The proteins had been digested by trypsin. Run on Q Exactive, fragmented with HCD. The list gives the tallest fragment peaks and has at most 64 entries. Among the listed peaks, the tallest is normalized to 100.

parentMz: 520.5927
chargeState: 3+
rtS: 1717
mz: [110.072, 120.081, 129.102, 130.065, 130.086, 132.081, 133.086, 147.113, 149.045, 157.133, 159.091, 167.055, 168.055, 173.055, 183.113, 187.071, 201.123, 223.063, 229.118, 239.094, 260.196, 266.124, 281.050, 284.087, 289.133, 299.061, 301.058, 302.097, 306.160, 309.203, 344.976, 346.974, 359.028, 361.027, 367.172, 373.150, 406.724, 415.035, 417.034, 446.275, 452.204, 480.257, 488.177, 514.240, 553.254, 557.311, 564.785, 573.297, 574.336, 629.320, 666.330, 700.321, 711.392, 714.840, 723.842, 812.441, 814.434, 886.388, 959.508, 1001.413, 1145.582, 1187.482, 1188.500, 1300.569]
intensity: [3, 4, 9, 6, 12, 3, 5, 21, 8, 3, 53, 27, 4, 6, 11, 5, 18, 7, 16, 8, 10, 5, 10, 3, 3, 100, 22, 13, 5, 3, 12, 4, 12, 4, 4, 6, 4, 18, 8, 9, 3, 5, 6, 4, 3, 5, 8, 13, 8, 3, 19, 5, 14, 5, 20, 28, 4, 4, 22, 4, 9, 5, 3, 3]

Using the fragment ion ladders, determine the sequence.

Precursor record: m/z 520.5927 | charge 3+ | neutral mass 1558.756 Da.

y ladder, read from the C-terminal end, beginning with water plus a proton (19.018):
y1 147.113: +128.095 = K
y2 260.196: +113.083 = L/I
y3 446.275: +186.079 = W
y4 574.336: +128.061 = Q
y5 711.392: +137.056 = H
y6 812.441: +101.049 = T
y7 959.508: +147.067 = F
y8 1145.582: +186.074 = W
MH+ exceeds the last y ion by 414.18, corresponding to a gap (residues unknown)

Here is the b series, read from the N-terminus and starting from a proton (1.007):
b2 229.118: +228.111 = possibly D + L/I, or E + V, or M + P (order not shown)
b ion 1300.569: +1071.451 = a gap (residues unknown)
Going from the last b ion to the whole peptide (MH+ minus water): 241.18 = possibly K + L/I (order not shown)

Between the cleavages of b 229.118 and y 1145.582, by the precursor mass: 186.07 = possibly W, or A + D, or E + G (order not shown)

Partial sequence: [228.111][186.07]WFTHQWLK. Each L may be isoleucine.

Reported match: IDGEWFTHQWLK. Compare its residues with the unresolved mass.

228.111 Da is ID, whose residues add up to 228.111.
186.07 Da is GE, whose residues add up to 186.064.
Calculated mass 1558.757 Da; observed 1558.756 Da.

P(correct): 99%
Peaks accounted for: immonium W = 159.091; y6 = 812.441; y7 = 959.508; y1 = 147.113; y11^2 = 723.842; y10^2 = 666.330; a2 = 201.123; b2 = 229.118; y5 = 711.392; internal DGE = 302.097; y8^2 = 573.297; y1-NH3 = 130.086; y2 = 260.196; y3 = 446.275; y1-H2O = 129.102; y8 = 1145.582; y8-NH3^2 = 564.785; y4 = 574.336; internal GEW = 373.150; internal DG = 173.055; internal DGEW = 488.177; y11-H2O^2 = 714.840; y4-NH3 = 557.311; y7^2 = 480.257; internal HQ = 266.124; internal GE = 187.071; immonium F = 120.081; internal FTHQ = 514.240; y6^2 = 406.724; internal THQ = 367.172; immonium H = 110.072; internal THQW = 553.254; internal HQW = 452.204; b10 = 1300.569; internal DGE-H2O = 284.087